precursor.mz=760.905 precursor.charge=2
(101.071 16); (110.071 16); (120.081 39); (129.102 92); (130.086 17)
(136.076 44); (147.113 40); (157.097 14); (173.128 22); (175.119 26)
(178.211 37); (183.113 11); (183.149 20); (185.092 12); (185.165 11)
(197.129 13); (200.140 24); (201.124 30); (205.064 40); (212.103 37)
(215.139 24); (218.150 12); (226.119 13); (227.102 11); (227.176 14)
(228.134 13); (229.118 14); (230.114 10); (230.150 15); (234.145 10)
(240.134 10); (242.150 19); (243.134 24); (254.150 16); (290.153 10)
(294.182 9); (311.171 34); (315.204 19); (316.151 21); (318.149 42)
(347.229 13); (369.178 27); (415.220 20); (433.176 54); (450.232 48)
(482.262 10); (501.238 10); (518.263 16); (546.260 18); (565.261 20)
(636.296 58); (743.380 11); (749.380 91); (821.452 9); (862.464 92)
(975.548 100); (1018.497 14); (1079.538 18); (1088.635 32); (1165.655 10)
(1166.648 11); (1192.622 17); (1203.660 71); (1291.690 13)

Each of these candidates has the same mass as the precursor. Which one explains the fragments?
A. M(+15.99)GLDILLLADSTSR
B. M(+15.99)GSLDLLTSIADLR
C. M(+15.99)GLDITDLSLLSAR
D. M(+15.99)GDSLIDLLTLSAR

(A)

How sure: firm, 99%
Peak labels:
175.119 → y1
201.124 → LD-28 internal
205.064 → b2
227.176 → IL internal
229.118 → LD internal
254.150 → b3-64
290.153 → a3
318.149 → b3
369.178 → b4-64
433.176 → b4
450.232 → y4
482.262 → b5-64
518.263 → a5
546.260 → b5
565.261 → y5
636.296 → y6
749.380 → y7
862.464 → y8
975.548 → y9
1088.635 → y10
1203.660 → y11